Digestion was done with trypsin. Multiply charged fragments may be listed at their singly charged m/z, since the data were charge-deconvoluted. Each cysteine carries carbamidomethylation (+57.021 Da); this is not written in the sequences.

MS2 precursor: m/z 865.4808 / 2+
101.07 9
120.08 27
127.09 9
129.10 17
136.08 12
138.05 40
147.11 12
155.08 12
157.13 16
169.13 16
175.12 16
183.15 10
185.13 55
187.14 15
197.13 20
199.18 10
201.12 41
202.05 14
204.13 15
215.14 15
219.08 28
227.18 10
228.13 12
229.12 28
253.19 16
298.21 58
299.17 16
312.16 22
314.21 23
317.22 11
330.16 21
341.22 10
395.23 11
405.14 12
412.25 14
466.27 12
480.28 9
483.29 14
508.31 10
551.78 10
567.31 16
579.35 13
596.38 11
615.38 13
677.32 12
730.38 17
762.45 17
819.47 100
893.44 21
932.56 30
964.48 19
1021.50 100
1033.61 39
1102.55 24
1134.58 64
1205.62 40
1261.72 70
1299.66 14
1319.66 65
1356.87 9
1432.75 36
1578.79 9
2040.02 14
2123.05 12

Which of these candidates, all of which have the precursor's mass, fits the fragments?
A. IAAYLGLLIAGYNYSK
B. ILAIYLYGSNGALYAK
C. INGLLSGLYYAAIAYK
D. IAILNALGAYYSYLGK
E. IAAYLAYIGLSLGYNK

Option D, IAILNALGAYYSYLGK.

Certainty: confident
Peak labels: 147.11 = y1 | 204.13 = y2 | 317.22 = y3 | 480.28 = y4 | 567.31 = y5 | 730.38 = y6 | 893.44 = y7 | 964.48 = y8 | 1021.50 = y9 | 1134.58 = y10 | 1205.62 = y11 | 1319.66 = y12 | 1432.75 = y13 | 185.13 = b2 | 298.21 = b3 | 596.38 = b6 | 129.10 = y1-H2O | 508.31 = b5-NH3 | 579.35 = b6-NH3 | 157.13 = a2 | 199.18 = internal IL-CO | 227.18 = internal IL | 228.13 = internal LN | 299.17 = internal LNA | 341.22 = internal ILN | 412.25 = internal AILN | 136.08 = immonium Y